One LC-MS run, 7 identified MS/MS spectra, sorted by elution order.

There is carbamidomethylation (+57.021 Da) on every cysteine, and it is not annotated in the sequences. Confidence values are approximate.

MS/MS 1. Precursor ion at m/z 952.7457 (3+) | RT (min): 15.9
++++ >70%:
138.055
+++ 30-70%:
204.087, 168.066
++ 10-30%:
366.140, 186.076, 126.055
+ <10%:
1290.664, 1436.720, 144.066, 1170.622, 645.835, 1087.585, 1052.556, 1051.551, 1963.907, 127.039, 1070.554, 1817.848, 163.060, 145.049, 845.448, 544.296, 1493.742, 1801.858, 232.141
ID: KN[Glycan:HexNAc4Hex5Fuc1]GSLVQEGR 0.90
Monoisotopic mass: 2855.2177 Da
Bond coverage: 2 of 9
Residues the ladder does not order: K1-N2, G3-E8, G9-R10
Identified fragments: 138.055 is oxonium HexNAc fragment; 144.066 is oxonium HexNAc fragment; 168.066 is oxonium HexNAc-2H2O; 186.076 is oxonium HexNAc-H2O; 204.087 is oxonium HexNAc; 232.141 is y2+; 366.140 is oxonium HexHexNAc; 544.296 is Y0++; 645.835 is Y1++; 845.448 is y8+; 1087.585 is Y0+; 1290.664 is Y1+; 1436.720 is Y1+Fuc+; 1493.742 is Y2+; 1817.848 is Y4+

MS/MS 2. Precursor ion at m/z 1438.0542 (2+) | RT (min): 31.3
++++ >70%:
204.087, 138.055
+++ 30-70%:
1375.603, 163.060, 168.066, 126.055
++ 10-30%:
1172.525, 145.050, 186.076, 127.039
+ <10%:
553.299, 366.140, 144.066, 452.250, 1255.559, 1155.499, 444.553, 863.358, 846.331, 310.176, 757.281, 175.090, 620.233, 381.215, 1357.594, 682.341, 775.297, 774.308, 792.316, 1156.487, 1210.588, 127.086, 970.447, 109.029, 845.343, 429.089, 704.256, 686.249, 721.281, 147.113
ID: AMSSN[Glycan:HexNAc2Hex8]ETAAYK 0.90
Monoisotopic mass: 2874.0993 Da
Bond coverage: 7 of 10
Residues the ladder does not order: A1-M2, S3-N5
Identified fragments: 138.055 is oxonium HexNAc fragment; 144.066 is oxonium HexNAc fragment; 147.113 is y1+; 168.066 is oxonium HexNAc-2H2O; 175.090 is a2+; 186.076 is oxonium HexNAc-H2O; 204.087 is oxonium HexNAc; 310.176 is y2+; 366.140 is oxonium HexHexNAc; 381.215 is y3+; 452.250 is y4+; 553.299 is y5+; 620.233 is b6+; 682.341 is y6+; 704.256 is b7-NH3+; 721.281 is b7+; 774.308 is b8-H2O+; 775.297 is b8-NH3+; 792.316 is b8+; 845.343 is b9-H2O+; 846.331 is b9-NH3+; 863.358 is b9+; 970.447 is y9+; 1172.525 is Y0+; 1375.603 is Y1+

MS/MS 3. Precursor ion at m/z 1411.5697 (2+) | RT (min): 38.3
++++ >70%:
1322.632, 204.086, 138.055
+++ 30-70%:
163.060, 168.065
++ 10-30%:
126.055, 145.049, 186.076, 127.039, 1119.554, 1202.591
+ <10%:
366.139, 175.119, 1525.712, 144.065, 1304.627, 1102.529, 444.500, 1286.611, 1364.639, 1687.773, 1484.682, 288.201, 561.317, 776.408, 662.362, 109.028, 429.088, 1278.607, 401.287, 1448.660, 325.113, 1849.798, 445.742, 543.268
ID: GATNNTCIIR with an N-glycan of composition HexNAc2Hex8 (+1702.581 Da) (unlocalised) 0.90
Identified fragments: 138.055 is oxonium HexNAc fragment; 144.065 is oxonium HexNAc fragment; 168.065 is oxonium HexNAc-2H2O; 175.119 is y1+; 186.076 is oxonium HexNAc-H2O; 204.086 is oxonium HexNAc; 288.201 is y2+; 366.139 is oxonium HexHexNAc; 401.287 is y3+; 561.317 is y4+; 662.362 is y5+; 776.408 is y6+; 1119.554 is Y0+; 1322.632 is Y1+; 1525.712 is Y2+; 1687.773 is Y3+

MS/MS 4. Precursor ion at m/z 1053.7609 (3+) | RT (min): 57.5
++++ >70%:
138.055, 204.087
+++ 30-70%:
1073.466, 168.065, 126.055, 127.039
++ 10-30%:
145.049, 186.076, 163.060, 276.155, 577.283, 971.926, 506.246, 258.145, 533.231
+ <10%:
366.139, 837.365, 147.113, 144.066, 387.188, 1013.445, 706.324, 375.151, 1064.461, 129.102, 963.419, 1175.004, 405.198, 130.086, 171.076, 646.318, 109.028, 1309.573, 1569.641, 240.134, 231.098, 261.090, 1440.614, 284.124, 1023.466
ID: SSRSDIN[Glycan:HexNAc2Hex5]CSVMEATEEK 0.90
Monoisotopic mass: 3158.2637 Da
Bond coverage: 10 of 16
Residues the ladder does not order: S1-D5, N7-C8, S9-V10
Identified fragments: 129.102 is y1-H2O+; 130.086 is y1-NH3+; 138.055 is oxonium HexNAc fragment; 144.066 is oxonium HexNAc fragment; 147.113 is y1+; 168.065 is oxonium HexNAc-2H2O; 186.076 is oxonium HexNAc-H2O; 204.087 is oxonium HexNAc; 231.098 is internal TE; 258.145 is y2-H2O+; 261.090 is internal ME; 276.155 is y2+; 366.139 is oxonium HexHexNAc; 387.188 is y3-H2O+; 405.198 is y3+; 506.246 is y4+; 533.231 is b5+; 577.283 is y5+; 646.318 is b6+; 706.324 is y6+; 837.365 is y7+; 971.926 is Y0++; 1023.466 is y9+; 1073.466 is Y1++; 1175.004 is Y2++

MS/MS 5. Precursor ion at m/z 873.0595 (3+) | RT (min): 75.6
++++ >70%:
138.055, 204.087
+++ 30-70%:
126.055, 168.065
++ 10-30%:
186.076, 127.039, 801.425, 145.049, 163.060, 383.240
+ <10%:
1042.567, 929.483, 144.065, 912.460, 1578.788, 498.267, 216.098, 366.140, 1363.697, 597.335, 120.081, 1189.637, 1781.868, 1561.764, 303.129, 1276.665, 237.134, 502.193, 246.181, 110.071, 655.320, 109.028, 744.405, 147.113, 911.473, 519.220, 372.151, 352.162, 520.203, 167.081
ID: TNSSFIQGFVDHVK with an N-glycan of about 1038 Da, composition not settled 0.90
Identified fragments: 110.071 is immonium H; 120.081 is immonium F; 138.055 is oxonium HexNAc fragment; 144.065 is oxonium HexNAc fragment; 147.113 is y1+; 168.065 is oxonium HexNAc-2H2O; 186.076 is oxonium HexNAc-H2O; 204.087 is oxonium HexNAc; 216.098 is b2+; 237.134 is internal HV; 246.181 is y2+; 303.129 is b3+; 352.162 is internal VDH; 366.140 is oxonium HexHexNAc; 372.151 is b4-H2O+; 383.240 is y3+; 498.267 is y4+; 519.220 is b5-H2O+; 520.203 is b5-NH3+; 597.335 is y5+; 744.405 is y6+; 801.425 is y7+; 911.473 is y8-H2O+; 912.460 is y8-NH3+; 929.483 is y8+; 1042.567 is y9+; 1189.637 is y10+; 1276.665 is y11+; 1363.697 is y12+; 1578.788 is Y0+; 1781.868 is Y1+

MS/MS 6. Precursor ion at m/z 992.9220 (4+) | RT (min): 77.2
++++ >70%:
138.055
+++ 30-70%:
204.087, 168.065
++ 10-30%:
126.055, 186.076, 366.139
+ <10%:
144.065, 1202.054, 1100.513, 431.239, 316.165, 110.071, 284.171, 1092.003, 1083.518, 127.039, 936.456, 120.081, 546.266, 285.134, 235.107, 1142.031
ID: FSVYAGPNGSHFGFSVDFHK plus an N-glycan near 1769 Da; its composition is open 0.90
Identified fragments: 110.071 is immonium H; 120.081 is immonium F; 138.055 is oxonium HexNAc fragment; 144.065 is oxonium HexNAc fragment; 168.065 is oxonium HexNAc-2H2O; 186.076 is oxonium HexNAc-H2O; 204.087 is oxonium HexNAc; 235.107 is b2+; 284.171 is y2+; 285.134 is internal HF; 316.165 is b3-H2O+; 366.139 is oxonium HexHexNAc; 431.239 is y3+; 546.266 is y4+; 936.456 is y8+; 1083.518 is y9+; 1100.513 is Y0++; 1202.054 is Y1++

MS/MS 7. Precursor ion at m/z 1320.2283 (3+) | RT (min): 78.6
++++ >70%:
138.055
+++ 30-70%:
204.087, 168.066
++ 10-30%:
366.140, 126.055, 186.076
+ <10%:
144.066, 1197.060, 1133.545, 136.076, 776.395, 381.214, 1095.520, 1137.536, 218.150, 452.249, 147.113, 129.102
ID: YELRVDLEDFENNTAYAK, glycosylated (about 1769 Da of glycan, composition uncertain) 0.90
Identified fragments: 129.102 is y1-H2O+; 136.076 is immonium Y; 138.055 is oxonium HexNAc fragment; 144.066 is oxonium HexNAc fragment; 147.113 is y1+; 168.066 is oxonium HexNAc-2H2O; 186.076 is oxonium HexNAc-H2O; 204.087 is oxonium HexNAc; 218.150 is y2+; 366.140 is oxonium HexHexNAc; 381.214 is y3+; 452.249 is y4+; 776.395 is b6+; 1095.520 is Y0++; 1133.545 is b9+; 1197.060 is Y1++

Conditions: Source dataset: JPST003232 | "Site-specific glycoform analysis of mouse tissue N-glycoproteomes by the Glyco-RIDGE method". In terms of species, the sample is from Mus musculus. Recorded for this sample: material: spleen. Cleavage enzyme: trypsin. Data were collected on LTQ Orbitrap Velos.